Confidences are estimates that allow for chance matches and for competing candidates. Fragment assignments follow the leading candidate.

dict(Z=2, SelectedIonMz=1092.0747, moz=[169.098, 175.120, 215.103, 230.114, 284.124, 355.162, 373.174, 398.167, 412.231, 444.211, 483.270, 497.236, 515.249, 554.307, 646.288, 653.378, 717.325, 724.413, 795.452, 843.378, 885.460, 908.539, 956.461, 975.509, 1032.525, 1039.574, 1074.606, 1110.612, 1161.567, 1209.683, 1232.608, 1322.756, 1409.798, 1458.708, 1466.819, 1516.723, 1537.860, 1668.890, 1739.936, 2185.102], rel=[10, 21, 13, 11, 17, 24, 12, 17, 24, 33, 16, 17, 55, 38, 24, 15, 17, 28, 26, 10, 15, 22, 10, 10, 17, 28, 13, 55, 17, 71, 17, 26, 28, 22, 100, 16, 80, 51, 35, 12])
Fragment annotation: 1466.819 y15+, 1537.860 y16+, 1209.683 y12+, 1110.612 y11+, 515.249 b6+, 1668.890 y17+, 554.307 y5+, 1739.936 y18+, 444.211 b5+, 1409.798 y14+, 724.413 y7+, 1039.574 y10+, 795.452 y8+, 1322.756 y13+, 646.288 b7+, 355.162 b4-H2O+, 412.231 y3+, 908.539 y9+, 497.236 b6-H2O+, 717.325 b8+, 284.124 b3-H2O+, 483.270 y4+, 653.378 y6+, 215.103 b2+, 373.174 b4+, 230.114 internal SAA, 956.461 b11-H2O+, 843.378 b10-H2O+
Proposed sequence: DVSAAAMAGSIVAMLAAVAAHQK, strong
Precursor error: +5.0 ppm
Bond coverage: 18 of 22
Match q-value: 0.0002
Protein match: DNA-binding transcriptional repressor FabR (SRIMR7_22895, A0ABY3Z4W7)
Protein positions: 162-184
Protein's organism: Streptomyces rimosus

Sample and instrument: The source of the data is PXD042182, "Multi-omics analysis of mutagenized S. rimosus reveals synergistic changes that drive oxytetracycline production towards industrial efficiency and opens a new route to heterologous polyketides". Organism of origin: Streptomyces rimosus subsp. rimosus. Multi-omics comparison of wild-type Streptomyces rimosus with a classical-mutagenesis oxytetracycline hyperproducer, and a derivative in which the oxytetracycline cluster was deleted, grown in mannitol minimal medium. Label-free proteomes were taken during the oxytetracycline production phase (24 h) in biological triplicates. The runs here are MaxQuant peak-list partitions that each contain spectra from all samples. Cleavage enzyme: trypsin. Spectrometer: Q Exactive HF. These are deconvoluted peaks, so an ion of higher charge, the precursor included, can appear at its 1+ m/z.